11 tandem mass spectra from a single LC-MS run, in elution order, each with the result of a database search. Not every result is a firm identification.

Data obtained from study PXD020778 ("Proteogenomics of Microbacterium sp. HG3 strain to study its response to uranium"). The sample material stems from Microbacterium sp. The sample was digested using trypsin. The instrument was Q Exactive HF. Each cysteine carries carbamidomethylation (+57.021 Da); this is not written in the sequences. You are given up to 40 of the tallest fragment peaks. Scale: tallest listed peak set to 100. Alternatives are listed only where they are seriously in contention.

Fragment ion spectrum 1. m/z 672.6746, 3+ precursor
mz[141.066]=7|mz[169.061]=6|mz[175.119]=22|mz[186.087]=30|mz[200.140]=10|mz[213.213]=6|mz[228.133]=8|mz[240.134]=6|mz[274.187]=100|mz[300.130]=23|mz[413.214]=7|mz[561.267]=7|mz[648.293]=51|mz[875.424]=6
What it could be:
* ANNLLKEKDDNLSGDDVR | 45%
* ANNILKEKDDNLSGDDVR | 45%
Leucine and isoleucine cannot be told apart here.
Assigned peaks, taking the likeliest candidate:
| m/z | ion |
|---|---|
| 175.119 | y1 |
| 274.187 | y2 |
| 561.267 | y5 |
| 648.293 | y6 |
| 875.424 | y8 |
| 186.087 | b2 |
| 300.130 | b3 |
| 413.214 | b4 |
| 169.061 | b2-NH3 |
| 200.140 | internal-NL-CO |
| 228.133 | internal-NL |

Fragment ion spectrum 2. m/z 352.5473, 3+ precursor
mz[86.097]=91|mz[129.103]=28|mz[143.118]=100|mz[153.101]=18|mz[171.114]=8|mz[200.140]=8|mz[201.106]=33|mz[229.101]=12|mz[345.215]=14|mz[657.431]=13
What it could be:
* GLPMIAKPTK | 90%
Chemical formula: C48H86N12O12S
Stretches of unproven order: G1-L2, P3-M4, I5-K7, P8-K10
Assigned peaks:
| m/z | ion |
|---|---|
| 345.215 | y3 |
| 657.431 | y6 |
| 171.114 | b2 |
| 129.103 | y1-H2O |
| 153.101 | b2-H2O |
| 143.118 | a2 |
| 200.140 | internal-AK |
| 201.106 | internal-PM-CO |
| 229.101 | internal-PM |
| 86.097 | imm L/I |

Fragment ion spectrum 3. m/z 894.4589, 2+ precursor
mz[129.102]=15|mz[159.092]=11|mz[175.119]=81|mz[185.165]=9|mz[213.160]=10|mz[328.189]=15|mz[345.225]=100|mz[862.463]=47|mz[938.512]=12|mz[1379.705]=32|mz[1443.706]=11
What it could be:
* VLDWAM(+15.99)TPERLDAVR | 90%
Chemical formula: C78H126N22O24S
Stretches of unproven order: V1-L2, W4-D12, A13-V14
Assigned peaks:
| m/z | ion |
|---|---|
| 175.119 | y1 |
| 345.225 | y3 |
| 213.160 | b2 |
| 328.189 | b3 |
| 1443.706 | b12 |
| 938.512 | y8-NH3 |
| 1379.705 | b12-CH4SO |
| 185.165 | a2 |
| 862.463 | p-CH4SO^2 |
| 159.092 | imm W |

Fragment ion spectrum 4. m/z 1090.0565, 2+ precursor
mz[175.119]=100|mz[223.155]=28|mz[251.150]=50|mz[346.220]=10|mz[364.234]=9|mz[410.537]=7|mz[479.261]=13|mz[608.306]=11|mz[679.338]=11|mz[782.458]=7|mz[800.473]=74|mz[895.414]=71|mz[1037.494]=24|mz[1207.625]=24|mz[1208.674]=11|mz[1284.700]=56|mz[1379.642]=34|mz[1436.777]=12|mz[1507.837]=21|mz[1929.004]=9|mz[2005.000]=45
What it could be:
* HLIDEATDAAAVGDLAGLRDR | 90%
Chemical formula: C91H151N29O33
Stretches of unproven order: H1-L2, T7-D8, A11-D14, L15-D20
Assigned peaks:
| m/z | ion |
|---|---|
| 175.119 | y1 |
| 800.473 | y7 |
| 1284.700 | y13 |
| 251.150 | b2 |
| 364.234 | b3 |
| 479.261 | b4 |
| 608.306 | b5 |
| 679.338 | b6 |
| 895.414 | b8 |
| 1037.494 | b10 |
| 1379.642 | b14 |
| 2005.000 | b20 |
| 782.458 | y7-H2O |
| 346.220 | b3-H2O |
| 223.155 | a2 |

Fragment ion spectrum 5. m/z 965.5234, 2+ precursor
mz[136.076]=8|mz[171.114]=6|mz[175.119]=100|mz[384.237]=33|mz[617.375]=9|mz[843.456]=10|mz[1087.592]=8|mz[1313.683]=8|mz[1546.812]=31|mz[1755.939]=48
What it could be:
* GIGRPSTFASIPETILDR | 90%
Chemical formula: C85H140N24O27
Stretches of unproven order: G1-I2, G3-R4, P5-I11, P12-E13, T14-D17
Assigned peaks:
| m/z | ion |
|---|---|
| 175.119 | y1 |
| 843.456 | y7 |
| 1546.812 | y14 |
| 171.114 | b2 |
| 384.237 | b4 |
| 1087.592 | b11 |
| 1313.683 | b13 |
| 1755.939 | b17 |

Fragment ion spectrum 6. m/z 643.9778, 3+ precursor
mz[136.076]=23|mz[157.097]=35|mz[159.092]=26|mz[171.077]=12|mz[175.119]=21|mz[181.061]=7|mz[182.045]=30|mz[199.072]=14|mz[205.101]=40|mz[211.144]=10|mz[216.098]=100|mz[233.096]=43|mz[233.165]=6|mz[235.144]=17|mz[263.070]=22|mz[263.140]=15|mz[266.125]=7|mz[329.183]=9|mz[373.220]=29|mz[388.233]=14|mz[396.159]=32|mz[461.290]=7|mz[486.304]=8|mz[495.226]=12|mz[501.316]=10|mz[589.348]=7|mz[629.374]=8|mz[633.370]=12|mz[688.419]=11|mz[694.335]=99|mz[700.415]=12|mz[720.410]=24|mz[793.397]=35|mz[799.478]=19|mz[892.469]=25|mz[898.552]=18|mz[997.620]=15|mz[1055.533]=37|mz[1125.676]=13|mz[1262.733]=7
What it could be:
* DM(+15.99)FIGKDNSWSFIPTR | 85%
Chemical formula: C87H128N22O26S
Stretches of unproven order: D1-M2, F3-W10, P14-T15
Assigned peaks:
| m/z | ion |
|---|---|
| 175.119 | y1 |
| 373.220 | y3 |
| 486.304 | y4 |
| 633.370 | y5 |
| 720.410 | y6 |
| 263.070 | b2 |
| 235.144 | y4-NH3^2 |
| 199.072 | b2-CH4SO |
| 159.092 | imm W |

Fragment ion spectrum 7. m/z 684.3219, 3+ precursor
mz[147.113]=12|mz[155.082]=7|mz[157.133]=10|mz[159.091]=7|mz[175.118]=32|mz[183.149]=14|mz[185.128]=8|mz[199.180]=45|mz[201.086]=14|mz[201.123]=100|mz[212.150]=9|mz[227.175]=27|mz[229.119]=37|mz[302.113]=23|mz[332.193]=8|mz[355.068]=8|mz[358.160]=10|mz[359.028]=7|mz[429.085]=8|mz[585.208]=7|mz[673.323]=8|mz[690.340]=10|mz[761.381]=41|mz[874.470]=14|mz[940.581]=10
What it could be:
* DLEAEGDTFGAAIAQTEANK | 90%
Chemical formula: C86H135N23O35
Protein match: PTS system mannitol-specific EIICB component (F6W70_15215, A0AAD3X3I5)
Position in protein: 391-410
Stretches of unproven order: D1-L2, A4-A12, Q15-E17, A18-N19
Assigned peaks:
| m/z | ion |
|---|---|
| 147.113 | y1 |
| 332.193 | y3 |
| 690.340 | y6 |
| 761.381 | y7 |
| 874.470 | y8 |
| 229.119 | b2 |
| 358.160 | b3 |
| 673.323 | y6-NH3 |
| 201.123 | a2 |
| 157.133 | internal-AI-CO |
| 185.128 | internal-AI |
| 201.086 | internal-EA |

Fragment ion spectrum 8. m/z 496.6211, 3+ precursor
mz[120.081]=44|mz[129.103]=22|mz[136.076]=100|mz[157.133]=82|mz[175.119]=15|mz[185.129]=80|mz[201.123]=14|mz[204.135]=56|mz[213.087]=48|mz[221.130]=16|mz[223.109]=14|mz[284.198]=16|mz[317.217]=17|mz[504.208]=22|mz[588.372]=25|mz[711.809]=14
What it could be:
* ALVPDYQLSLAIGK | 90%
Chemical formula: C69H114N16O20
Stretches of unproven order: A1-L2, P4-L8, S9-A11, G13-K14
Assigned peaks:
| m/z | ion |
|---|---|
| 204.135 | y2 |
| 317.217 | y3 |
| 588.372 | y6 |
| 185.129 | b2 |
| 284.198 | b3 |
| 129.103 | y1-H2O |
| 157.133 | a2 |
| 201.123 | internal-LS |
| 213.087 | internal-PD |
| 504.208 | internal-PDYQ |
| 136.076 | imm Y |

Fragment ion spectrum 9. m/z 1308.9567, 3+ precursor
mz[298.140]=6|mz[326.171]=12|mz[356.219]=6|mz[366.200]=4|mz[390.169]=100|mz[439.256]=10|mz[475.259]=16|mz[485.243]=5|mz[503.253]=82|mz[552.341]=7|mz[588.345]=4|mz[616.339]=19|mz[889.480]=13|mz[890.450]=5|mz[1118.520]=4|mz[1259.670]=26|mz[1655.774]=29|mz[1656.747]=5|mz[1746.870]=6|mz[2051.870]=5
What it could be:
* M(+15.99)IEILPSYVEGAWWTPSSDAEATDVRDASTGEVVAR | 60%
Assigned peaks:
| m/z | ion |
|---|---|
| 366.200 | y7^2 |
| 889.480 | y9 |
| 1259.670 | y12 |
| 1746.870 | y17 |
| 390.169 | b3 |
| 503.253 | b4 |
| 616.339 | b5 |
| 326.171 | b3-CH4SO |
| 439.256 | b4-CH4SO |
| 485.243 | b4-H2O |
| 552.341 | b5-CH4SO |
| 475.259 | a4 |
| 588.345 | a5 |
| 356.219 | internal-IEI |

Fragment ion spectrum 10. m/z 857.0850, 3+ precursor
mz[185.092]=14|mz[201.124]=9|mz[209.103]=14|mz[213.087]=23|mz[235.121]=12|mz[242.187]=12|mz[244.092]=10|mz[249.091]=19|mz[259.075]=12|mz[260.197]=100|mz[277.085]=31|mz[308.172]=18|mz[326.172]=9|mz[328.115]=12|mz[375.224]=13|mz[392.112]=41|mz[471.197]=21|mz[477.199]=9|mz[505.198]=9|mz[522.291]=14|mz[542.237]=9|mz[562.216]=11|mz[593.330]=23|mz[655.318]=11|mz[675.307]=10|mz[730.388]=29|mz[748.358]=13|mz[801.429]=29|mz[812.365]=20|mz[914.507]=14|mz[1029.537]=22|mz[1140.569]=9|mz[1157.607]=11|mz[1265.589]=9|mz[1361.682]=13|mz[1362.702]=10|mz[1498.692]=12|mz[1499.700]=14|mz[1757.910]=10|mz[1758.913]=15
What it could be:
* M(+15.99)EDIGIHPDIAGFQDLAHAFDLK | 99%
Chemical formula: C115H173N29O36S
Stretches of unproven order: M1-E2, P8-A11, L22-K23
Assigned peaks:
| m/z | ion |
|---|---|
| 260.197 | y2 |
| 375.224 | y3 |
| 522.291 | y4 |
| 593.330 | y5 |
| 730.388 | y6 |
| 801.429 | y7 |
| 914.507 | y8 |
| 1029.537 | y9 |
| 1157.607 | y10 |
| 1361.682 | y12 |
| 1757.910 | y16 |
| 277.085 | b2 |
| 392.112 | b3 |
| 505.198 | b4 |
| 562.216 | b5 |
| 675.307 | b6 |
| 812.365 | b7 |
| 1265.589 | b12 |
| 242.187 | y2-H2O |
| 1140.569 | y10-NH3 |
| 213.087 | b2-CH4SO |
| 259.075 | b2-H2O |
| 328.115 | b3-CH4SO |
| 748.358 | b7-CH4SO |
| 249.091 | a2 |
| 477.199 | a4 |
| 209.103 | internal-AH |
| 235.121 | internal-HP |
| 244.092 | internal-QD |
| 308.172 | internal-GIH |
| 326.172 | internal-PDI |
| 471.197 | internal-HAFD |
| 1758.913 | y16 13C |

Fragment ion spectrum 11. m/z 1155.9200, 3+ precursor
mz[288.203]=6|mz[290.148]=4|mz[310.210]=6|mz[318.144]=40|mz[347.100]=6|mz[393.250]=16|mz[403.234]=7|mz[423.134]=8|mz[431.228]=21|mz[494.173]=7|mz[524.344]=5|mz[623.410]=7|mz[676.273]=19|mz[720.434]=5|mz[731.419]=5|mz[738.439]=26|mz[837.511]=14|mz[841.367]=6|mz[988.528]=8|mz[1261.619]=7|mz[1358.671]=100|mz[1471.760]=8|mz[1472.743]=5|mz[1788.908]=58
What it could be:
* FCDAFSIPIVTLVDVPGYLPGTDQEWTGVIR | 90%
Chemical formula: C160H241N37O47S
Stretches of unproven order: F1-D3, F5-I7, P8-V15, P16-Y18, G21-D23, Q24-E25, W26-V29, I30-R31
Assigned peaks:
| m/z | ion |
|---|---|
| 288.203 | y2 |
| 731.419 | y6 |
| 988.528 | y8 |
| 1261.619 | y11 |
| 1358.671 | y12 |
| 1471.760 | y13 |
| 1788.908 | y16 |
| 423.134 | b3 |
| 494.173 | b4 |
| 841.367 | b7 |
| 318.144 | internal-PGY |
| 431.228 | internal-PGYL |
| 524.344 | internal-PIVTL |
| 623.410 | internal-PIVTLV |